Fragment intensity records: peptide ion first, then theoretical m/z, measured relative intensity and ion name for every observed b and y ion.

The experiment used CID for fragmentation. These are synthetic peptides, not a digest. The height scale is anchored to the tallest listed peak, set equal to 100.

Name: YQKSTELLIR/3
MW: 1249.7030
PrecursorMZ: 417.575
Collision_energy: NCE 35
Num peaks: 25
175.119 12 y(1)
201.147 8 y(3) 2+
257.689 22 y(4) 2+
288.203 70 y(2)
292.129 27 b(2)
304.656 7 b(5) 2+
322.211 2 y(5) 2+
369.177 37 b(6) 2+
372.734 3 y(6) 2+
401.287 100 y(3)
416.250 1 y(7) 2+
420.224 2 b(3)
425.719 29 b(7) 2+
480.298 68 y(8) 2+
482.261 16 b(8) 2+
507.256 2 b(4)
514.371 64 y(4)
544.327 24 y(9) 2+
608.304 4 b(5)
643.414 9 y(5)
737.346 19 b(6)
744.461 1 y(6)
831.493 3 y(7)
850.430 8 b(7)
963.515 1 b(8)

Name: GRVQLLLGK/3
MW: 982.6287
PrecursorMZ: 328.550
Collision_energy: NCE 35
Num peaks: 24
107.569 1 b(2) 2+
147.113 4 y(1)
157.103 2 b(3) 2+
159.113 4 y(3) 2+
204.134 16 y(2)
214.130 2 b(2)
215.655 13 y(4) 2+
221.132 8 b(4) 2+
272.197 21 y(5) 2+
277.674 43 b(5) 2+
313.198 3 b(3)
317.218 100 y(3)
334.216 72 b(6) 2+
336.226 1 y(6) 2+
385.760 4 y(7) 2+
390.758 38 b(7) 2+
419.269 1 b(8) 2+
430.302 43 y(4)
441.257 12 b(4)
463.811 1 y(8) 2+
543.386 18 y(5)
554.341 23 b(5)
667.425 2 b(6)
671.445 1 y(6)

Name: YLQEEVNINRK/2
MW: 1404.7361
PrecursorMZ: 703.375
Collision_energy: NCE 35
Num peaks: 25
277.155 16 b(2)
303.214 8 y(2)
322.696 1 y(5) 2+
372.230 4 y(6) 2+
405.213 19 b(3)
417.257 36 y(3)
436.751 4 y(7) 2+
501.272 6 y(8) 2+
530.341 28 y(4)
534.256 13 b(4)
565.302 84 y(9) 2+
621.844 59 y(10) 2+
630.323 7 b(10) 2+
644.384 100 y(5)
663.298 17 b(5)
743.452 89 y(6)
762.367 11 b(6)
872.495 76 y(7)
876.410 5 b(7)
989.494 10 b(8)
1001.537 90 y(8)
1103.537 2 b(9)
1129.596 44 y(9)
1242.680 2 y(10)
1259.638 9 b(10)

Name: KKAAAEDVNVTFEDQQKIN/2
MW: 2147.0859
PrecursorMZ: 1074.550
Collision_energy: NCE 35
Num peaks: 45
328.234 1 b(3)
374.240 2 y(3)
399.271 2 b(4)
464.248 1 b(9) 2+
470.309 2 b(5)
502.298 1 y(4)
513.783 1 b(10) 2+
564.306 1 b(11) 2+
599.351 6 b(6)
611.309 1 y(10) 2+
630.357 6 y(5)
668.331 1 y(11) 2+
702.362 1 b(13) 2+
714.378 18 b(7)
745.384 5 y(6)
759.875 1 b(14) 2+
775.378 1 y(13) 2+
813.446 11 b(8)
823.905 2 b(15) 2+
874.427 4 y(7)
875.418 2 y(15) 2+
887.934 11 b(16) 2+
927.489 7 b(9)
946.455 1 y(17) 2+
951.981 13 b(17) 2+
1008.523 100 b(18) 2+
1010.503 18 y(18) 2+
1021.495 7 y(8)
1026.558 27 b(10)
1122.543 15 y(9)
1127.605 9 b(11)
1221.611 4 y(10)
1274.674 8 b(12)
1335.654 8 y(11)
1403.717 10 b(13)
1434.722 12 y(12)
1518.743 20 b(14)
1549.749 5 y(13)
1646.802 5 b(15)
1678.792 2 y(14)
1749.829 2 y(15)
1774.861 4 b(16)
1820.866 2 y(16)
1891.903 2 y(17)
1902.956 1 b(17)

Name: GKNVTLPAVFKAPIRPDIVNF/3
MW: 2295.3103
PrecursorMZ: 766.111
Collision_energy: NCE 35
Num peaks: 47
280.129 5 y(2)
300.167 1 b(3)
307.187 1 b(6) 2+
379.198 1 y(3)
391.232 1 b(8) 2+
399.235 7 b(4)
487.277 1 y(8) 2+
492.282 2 y(4)
500.283 2 b(5)
514.300 1 b(10) 2+
535.803 1 y(9) 2+
571.322 3 y(10) 2+
578.348 4 b(11) 2+
607.309 1 y(5)
613.367 17 b(6)
613.866 17 b(12) 2+
635.369 4 y(11) 2+
662.393 3 b(13) 2+
704.361 9 y(6)
710.420 7 b(7)
781.457 2 b(8)
793.956 2 y(14) 2+
796.985 4 b(15) 2+
842.483 19 y(15) 2+
845.512 2 b(16) 2+
860.462 2 y(7)
880.525 8 b(9)
899.025 14 y(16) 2+
903.025 4 b(17) 2+
949.549 100 y(17) 2+
959.567 14 b(18) 2+
973.547 7 y(8)
999.083 14 y(18) 2+
1009.102 58 b(19) 2+
1027.594 11 b(10)
1056.104 88 y(19) 2+
1066.123 13 b(20) 2+
1070.599 36 y(9)
1120.152 1 y(20) 2+
1141.636 16 y(10)
1155.688 6 b(11)
1226.726 1 b(12)
1269.731 3 y(11)
1416.800 1 y(12)
1515.868 1 y(13)
1586.905 1 y(14)
1683.958 1 y(15)

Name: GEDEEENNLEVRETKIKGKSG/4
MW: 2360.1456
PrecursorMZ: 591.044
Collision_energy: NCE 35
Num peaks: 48
187.071 12 b(2)
197.127 1 y(6) 3+
273.508 1 y(8) 3+
291.166 1 y(3)
295.187 1 y(6) 2+
302.098 8 b(3)
316.522 1 y(9) 3+
348.188 1 y(4)
359.235 1 y(7) 2+
368.556 2 y(10) 3+
401.579 6 y(11) 3+
409.758 9 y(8) 2+
431.141 7 b(4)
444.593 8 y(12) 3+
476.283 1 y(5)
482.288 7 y(13) 3+
520.302 6 y(14) 3+
552.330 4 y(10) 2+
558.316 16 y(15) 3+
560.183 16 b(5)
601.864 67 y(11) 2+
629.297 1 b(16) 3+
644.345 100 y(17) 3+
666.386 4 y(12) 2+
671.996 5 b(17) 3+
689.226 3 b(6)
691.003 2 b(18) 3+
717.462 1 y(7)
722.928 2 y(13) 2+
772.329 5 b(13) 2+
779.949 1 y(14) 2+
803.269 1 b(7)
818.509 1 y(8)
836.971 2 y(15) 2+
886.900 1 b(15) 2+
901.492 2 y(16) 2+
917.312 1 b(8)
943.442 1 b(16) 2+
947.552 1 y(9)
966.013 2 y(17) 2+
1007.490 1 b(17) 2+
1030.396 1 b(9)
1030.535 1 y(18) 2+
1036.000 1 b(18) 2+
1103.653 1 y(10)
1152.569 1 y(20) 2+
1159.439 1 b(10)
1258.507 1 b(11)

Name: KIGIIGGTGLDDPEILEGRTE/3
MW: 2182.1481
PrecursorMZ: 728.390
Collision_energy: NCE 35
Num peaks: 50
242.186 1 b(2)
249.108 7 y(2)
296.140 1 y(5) 2+
299.208 1 b(3)
352.682 5 y(6) 2+
399.248 1 b(9) 2+
405.209 6 y(3)
409.224 5 y(7) 2+
412.292 10 b(4)
462.231 94 y(4)
513.303 14 b(11) 2+
522.272 55 y(9) 2+
525.376 13 b(5)
570.817 26 b(12) 2+
579.786 8 y(10) 2+
582.397 5 b(6)
591.273 100 y(5)
619.343 4 b(13) 2+
637.299 2 y(11) 2+
639.419 3 b(7)
683.864 43 b(14) 2+
693.841 3 y(12) 2+
704.357 93 y(6)
722.352 1 y(13) 2+
740.406 47 b(15) 2+
740.466 47 b(8)
796.948 68 b(16) 2+
797.488 68 b(9)
801.386 1 y(15) 2+
817.441 21 y(7)
829.897 8 y(16) 2+
861.470 82 b(17) 2+
886.439 7 y(17) 2+
889.980 11 b(18) 2+
910.572 5 b(10)
946.484 6 y(8)
968.031 88 b(19) 2+
971.492 5 y(19) 2+
1018.555 34 b(20) 2+
1025.599 8 b(11)
1043.537 18 y(9)
1140.626 30 b(12)
1158.564 4 y(10)
1237.679 1 b(13)
1273.591 3 y(11)
1366.721 6 b(14)
1386.675 1 y(12)
1443.696 1 y(13)
1479.805 2 b(15)
1592.889 1 b(16)